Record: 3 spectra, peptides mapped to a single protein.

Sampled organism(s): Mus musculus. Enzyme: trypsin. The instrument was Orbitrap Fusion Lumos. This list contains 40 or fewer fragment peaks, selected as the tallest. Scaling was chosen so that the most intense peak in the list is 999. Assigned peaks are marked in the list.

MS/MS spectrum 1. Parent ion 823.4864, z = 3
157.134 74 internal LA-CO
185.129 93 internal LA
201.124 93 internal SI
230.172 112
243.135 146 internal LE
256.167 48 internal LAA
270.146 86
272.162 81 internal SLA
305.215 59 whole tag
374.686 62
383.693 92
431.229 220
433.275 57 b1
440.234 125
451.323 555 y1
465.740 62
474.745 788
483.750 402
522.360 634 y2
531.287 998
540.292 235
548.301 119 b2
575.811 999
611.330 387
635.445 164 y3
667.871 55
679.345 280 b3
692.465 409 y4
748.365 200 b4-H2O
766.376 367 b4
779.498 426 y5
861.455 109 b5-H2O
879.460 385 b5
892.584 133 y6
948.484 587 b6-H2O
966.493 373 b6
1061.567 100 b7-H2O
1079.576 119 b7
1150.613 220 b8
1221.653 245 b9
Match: (+304.21)-QDMSISLAALELLSGLAK(+304.21)
Confidence: secure, 99%

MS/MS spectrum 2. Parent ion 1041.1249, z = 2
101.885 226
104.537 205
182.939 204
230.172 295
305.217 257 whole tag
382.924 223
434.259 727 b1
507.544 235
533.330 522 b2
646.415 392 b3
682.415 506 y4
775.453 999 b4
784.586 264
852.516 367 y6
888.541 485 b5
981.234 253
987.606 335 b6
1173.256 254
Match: (+304.21)-EVLEIVELGISGSK(+304.21)
Confidence: secure, 99%

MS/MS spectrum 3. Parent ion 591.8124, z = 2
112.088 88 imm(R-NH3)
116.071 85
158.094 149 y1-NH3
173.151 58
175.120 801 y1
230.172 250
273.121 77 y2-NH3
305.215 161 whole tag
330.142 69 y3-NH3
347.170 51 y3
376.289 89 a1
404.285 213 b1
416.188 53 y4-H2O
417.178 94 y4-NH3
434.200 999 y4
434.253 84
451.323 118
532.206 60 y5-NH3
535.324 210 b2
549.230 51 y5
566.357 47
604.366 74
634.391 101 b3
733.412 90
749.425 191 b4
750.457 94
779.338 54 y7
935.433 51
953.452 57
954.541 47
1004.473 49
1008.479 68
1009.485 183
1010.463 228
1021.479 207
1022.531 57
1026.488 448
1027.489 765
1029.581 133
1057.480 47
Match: (+304.21)-VMVDSGDR
Confidence: secure, 99%

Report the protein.
Ral GTPase-activating protein subunit beta (Ralgapb, Q8BQZ4).

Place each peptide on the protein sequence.
QDMSISLAALELLSGLAK (765-782), VMVDSGDR (785-792), EVLEIVELGISGSK (848-861).

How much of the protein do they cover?
40 out of 1484 residues (3%).